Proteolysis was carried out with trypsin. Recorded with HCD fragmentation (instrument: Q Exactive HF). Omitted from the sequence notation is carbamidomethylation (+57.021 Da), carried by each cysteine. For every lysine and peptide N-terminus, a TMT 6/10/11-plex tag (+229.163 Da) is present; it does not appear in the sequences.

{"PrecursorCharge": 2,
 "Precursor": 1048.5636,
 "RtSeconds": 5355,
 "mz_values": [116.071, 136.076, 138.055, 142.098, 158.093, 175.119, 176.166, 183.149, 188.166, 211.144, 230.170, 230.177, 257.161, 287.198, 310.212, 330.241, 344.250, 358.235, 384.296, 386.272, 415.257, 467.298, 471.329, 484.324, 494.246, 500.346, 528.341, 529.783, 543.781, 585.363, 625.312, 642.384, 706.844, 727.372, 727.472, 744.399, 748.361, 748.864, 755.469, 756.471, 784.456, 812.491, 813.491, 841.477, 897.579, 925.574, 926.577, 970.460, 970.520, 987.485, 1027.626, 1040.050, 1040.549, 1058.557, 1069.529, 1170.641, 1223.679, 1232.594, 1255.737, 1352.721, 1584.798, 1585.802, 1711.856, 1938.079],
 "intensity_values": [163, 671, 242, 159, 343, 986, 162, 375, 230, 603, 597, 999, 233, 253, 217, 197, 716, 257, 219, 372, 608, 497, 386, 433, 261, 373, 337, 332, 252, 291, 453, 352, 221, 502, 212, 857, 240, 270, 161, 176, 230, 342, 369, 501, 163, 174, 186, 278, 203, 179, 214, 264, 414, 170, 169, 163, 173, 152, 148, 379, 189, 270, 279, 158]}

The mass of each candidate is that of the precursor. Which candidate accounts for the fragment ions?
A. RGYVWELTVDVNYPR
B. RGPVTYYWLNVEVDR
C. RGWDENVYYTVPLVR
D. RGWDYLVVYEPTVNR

Choice C (RGWDENVYYTVPLVR). Compare the matched b and y ions: 2 for A, 2 for B, 10 for C and 4 for D.

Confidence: 99%
Assigned peaks: y1 = 175.12; b4 = 744.40; Y immonium = 136.08; int. PL = 211.14; intact tag = 230.17; b4-NH3 = 727.37; y4-NH3 = 467.30; b8²⁺ = 625.31; y4 = 484.32; prec-NH3²⁺ M+1 = 1040.55; y11 = 1352.72; int. PL-CO = 183.15; b1 = 386.27; y1-NH3 = 158.09; b6-NH3 = 970.46; b10-H2O²⁺ M+1 = 748.86; prec-NH3²⁺ = 1040.05; b7²⁺ = 543.78; b10-H2O²⁺ = 748.36; y2-NH3 = 257.16; b9²⁺ = 706.84; int. VPL = 310.21; b6 = 987.49; y10 = 1223.68; b7-NH3 = 1069.53; b8-NH3 = 1232.59